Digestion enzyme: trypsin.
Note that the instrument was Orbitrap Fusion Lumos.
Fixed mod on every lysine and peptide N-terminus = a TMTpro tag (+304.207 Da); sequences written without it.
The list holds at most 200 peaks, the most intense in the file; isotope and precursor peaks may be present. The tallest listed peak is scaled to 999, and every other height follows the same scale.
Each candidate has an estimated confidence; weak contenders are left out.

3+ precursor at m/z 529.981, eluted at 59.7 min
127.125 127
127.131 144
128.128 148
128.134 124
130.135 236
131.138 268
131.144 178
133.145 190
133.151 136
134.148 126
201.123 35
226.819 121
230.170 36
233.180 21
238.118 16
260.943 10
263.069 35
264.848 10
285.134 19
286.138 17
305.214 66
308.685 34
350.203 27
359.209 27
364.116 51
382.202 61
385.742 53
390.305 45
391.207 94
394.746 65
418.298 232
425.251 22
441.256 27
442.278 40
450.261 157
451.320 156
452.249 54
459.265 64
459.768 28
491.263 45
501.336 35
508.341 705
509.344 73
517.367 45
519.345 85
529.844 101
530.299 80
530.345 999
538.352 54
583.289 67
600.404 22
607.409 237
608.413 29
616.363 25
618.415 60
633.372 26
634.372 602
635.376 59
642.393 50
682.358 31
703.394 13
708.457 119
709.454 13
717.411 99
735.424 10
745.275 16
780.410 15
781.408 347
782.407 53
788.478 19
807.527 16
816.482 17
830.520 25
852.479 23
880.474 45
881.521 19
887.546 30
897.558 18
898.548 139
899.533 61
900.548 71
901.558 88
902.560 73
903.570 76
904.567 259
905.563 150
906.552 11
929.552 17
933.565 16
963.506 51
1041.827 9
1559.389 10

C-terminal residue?
Lysine [K].

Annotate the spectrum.
508.341 y2, 634.372 b3, 781.408 b4, 131.138 tag reporter, 607.409 y3, 130.135 tag reporter, 418.298 b1, 133.145 tag reporter, 131.144 tag reporter, 451.320 y1, 128.128 tag reporter, 127.131 tag reporter, 133.151 tag reporter, 127.125 tag reporter, 134.148 tag reporter, 128.134 tag reporter, 708.457 y4, 717.411 b4-CH4SO, 519.345 b2, 509.344 y2 13C, 305.214 cleaved tag, 635.376 b3 13C, 782.407 b4 13C, 364.116 int(TDM[Oxidation]), 963.506 b6-H2O, 880.474 b5, 390.305 a1, 201.123 int(VT), 501.336 b2-H2O, 263.069 int(DM[Oxidation]), 608.413 y3 13C, 616.363 b3-H2O, 852.479 a5, 816.482 b5-CH4SO, 807.527 y5, 709.454 y4 13C

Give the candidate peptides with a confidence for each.
LTDM[Oxidation]VTVGK (near certain, 99%)

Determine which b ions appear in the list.
b1, b2, b3, b4 and b5.

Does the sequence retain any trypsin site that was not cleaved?
Zero.

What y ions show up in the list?
y1, y2, y3, y4 and y5.